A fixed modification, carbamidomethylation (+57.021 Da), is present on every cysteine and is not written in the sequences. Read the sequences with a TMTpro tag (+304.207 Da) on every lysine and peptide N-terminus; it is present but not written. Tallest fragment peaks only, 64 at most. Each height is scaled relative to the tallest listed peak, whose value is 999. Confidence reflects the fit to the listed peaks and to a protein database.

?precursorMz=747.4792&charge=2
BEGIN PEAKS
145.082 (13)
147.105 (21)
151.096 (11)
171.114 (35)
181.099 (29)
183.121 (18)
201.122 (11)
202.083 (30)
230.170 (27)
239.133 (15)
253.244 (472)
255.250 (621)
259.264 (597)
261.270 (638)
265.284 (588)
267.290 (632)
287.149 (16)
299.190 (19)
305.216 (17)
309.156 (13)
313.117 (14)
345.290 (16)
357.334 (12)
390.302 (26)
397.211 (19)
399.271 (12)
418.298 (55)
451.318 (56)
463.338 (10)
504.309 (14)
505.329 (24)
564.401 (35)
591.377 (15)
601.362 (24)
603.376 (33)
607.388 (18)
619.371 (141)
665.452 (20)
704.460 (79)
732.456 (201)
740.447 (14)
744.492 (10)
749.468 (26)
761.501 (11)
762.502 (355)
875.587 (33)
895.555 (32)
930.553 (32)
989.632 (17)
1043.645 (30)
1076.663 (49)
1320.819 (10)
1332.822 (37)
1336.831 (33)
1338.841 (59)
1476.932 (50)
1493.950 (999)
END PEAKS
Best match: ISNIPTIK 99%
Calculated monoisotopic mass: 1492.9474 Da
Cleavages seen: 7 of 7
Neutral mass: 1492.944 Da
Residues the ladder does not order: none
Labelled peaks:
- 305.22: whole tag
- 390.30: a1
- 418.30: b1
- 451.32: y1
- 505.33: b2
- 564.40: y2
- 591.38: a3
- 601.36: b3-H2O
- 619.37: b3
- 665.45: y3
- 704.46: a4
- 732.46: b4
- 744.49: y4-H2O
- 762.50: y4
- 875.59: y5
- 930.55: b6
- 989.63: y6
- 1043.65: b7
- 1076.66: y7
- 1493.95: prec

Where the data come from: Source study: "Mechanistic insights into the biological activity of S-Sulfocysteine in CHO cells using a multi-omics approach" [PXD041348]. Taxon: Cricetulus griseus. Sample details: run type: fraction series; strain: CHO-K1 GS; material: cells; extract: tryptic peptides, high pH reversed-phase fraction; fraction: fraction 4. Digested with trypsin. Data were collected on timsTOF Pro.